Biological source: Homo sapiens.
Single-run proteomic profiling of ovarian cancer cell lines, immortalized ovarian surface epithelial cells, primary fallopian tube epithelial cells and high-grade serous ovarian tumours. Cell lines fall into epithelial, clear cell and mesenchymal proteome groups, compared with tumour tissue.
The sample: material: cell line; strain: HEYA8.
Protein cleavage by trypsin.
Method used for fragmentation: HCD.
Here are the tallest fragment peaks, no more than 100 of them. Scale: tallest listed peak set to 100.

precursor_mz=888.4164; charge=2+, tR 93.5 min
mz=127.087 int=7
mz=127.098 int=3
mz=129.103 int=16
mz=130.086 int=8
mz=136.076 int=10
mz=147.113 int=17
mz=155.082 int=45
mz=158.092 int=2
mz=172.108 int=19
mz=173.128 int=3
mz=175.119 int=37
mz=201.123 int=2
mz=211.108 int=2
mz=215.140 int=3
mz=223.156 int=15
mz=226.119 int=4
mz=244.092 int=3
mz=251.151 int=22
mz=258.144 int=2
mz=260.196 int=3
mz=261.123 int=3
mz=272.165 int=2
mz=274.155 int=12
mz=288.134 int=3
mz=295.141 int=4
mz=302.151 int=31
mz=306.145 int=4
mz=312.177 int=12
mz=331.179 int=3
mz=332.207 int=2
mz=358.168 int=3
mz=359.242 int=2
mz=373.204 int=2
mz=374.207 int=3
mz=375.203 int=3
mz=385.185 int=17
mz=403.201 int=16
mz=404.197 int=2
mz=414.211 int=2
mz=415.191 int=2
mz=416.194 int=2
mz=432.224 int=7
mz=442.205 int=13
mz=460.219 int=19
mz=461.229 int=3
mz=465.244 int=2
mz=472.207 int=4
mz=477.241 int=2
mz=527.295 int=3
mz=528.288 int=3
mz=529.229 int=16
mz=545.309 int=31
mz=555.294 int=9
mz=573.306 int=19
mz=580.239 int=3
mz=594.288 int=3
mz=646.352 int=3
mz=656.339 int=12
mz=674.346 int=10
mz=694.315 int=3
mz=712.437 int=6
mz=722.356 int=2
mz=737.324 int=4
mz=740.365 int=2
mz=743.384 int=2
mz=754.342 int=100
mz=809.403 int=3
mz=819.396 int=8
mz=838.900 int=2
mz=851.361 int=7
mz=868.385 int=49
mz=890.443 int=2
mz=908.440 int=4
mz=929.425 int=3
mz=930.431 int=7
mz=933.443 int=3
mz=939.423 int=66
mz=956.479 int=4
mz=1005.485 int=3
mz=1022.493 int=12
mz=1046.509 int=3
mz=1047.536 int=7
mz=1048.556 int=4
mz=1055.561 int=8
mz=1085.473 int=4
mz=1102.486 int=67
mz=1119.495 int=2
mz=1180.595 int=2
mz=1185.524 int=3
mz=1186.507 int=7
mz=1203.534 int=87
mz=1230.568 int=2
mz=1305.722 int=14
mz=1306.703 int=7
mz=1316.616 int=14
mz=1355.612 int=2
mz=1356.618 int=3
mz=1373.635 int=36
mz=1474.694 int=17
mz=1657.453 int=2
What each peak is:
y1 +R 175.119
y2 +H 312.177
y3 +C(cam) 472.207
y4 +G 529.229
y6 +PQ 754.342
y7 +N 868.385
y8 +A 939.423
y9 +Y 1102.486
y10 +T 1203.534
y11 +L 1316.616
y12 +G 1373.635
y13 +T 1474.694
b2 +PG 155.082
b3 +F 302.151
b4 +T 403.201
b5 +G 460.219
b6 +L 573.306
b7 +T 674.346
b9 +YA 908.440
b10 +N 1022.493
y1-NH3 158.092
y6-NH3 737.324
y7-NH3 851.361
y10-H2O 1185.524
y10-NH3 1186.507
y12-H2O 1355.612
y12-NH3 1356.618
b4-H2O 385.185
b5-H2O 442.205
b6-H2O 555.294
b7-H2O 656.339
b8-H2O 819.396
b9-H2O 890.443
b12-NH3 1230.568
a2 127.087
a3 274.155
a4 375.203
a5 432.224
a6 545.309
a7 646.352
int LT 215.140
int PQ 226.119
int GFT-H2O 288.134
int GFT 306.145
Imm-Y 136.076
Matches:
#1 PGFTGLTYANPQGC(cam)HR [0.99]
Mods: carbamidomethylation on C14; Molecular formula: C77H114N24O23S; Share of listed intensity explained: 76%; Bonds covered: 13 of 15; Protein: Laminin subunit beta-3 (LAMB3, Q13751); Organism: Homo sapiens; Observed mass: 1774.818 Da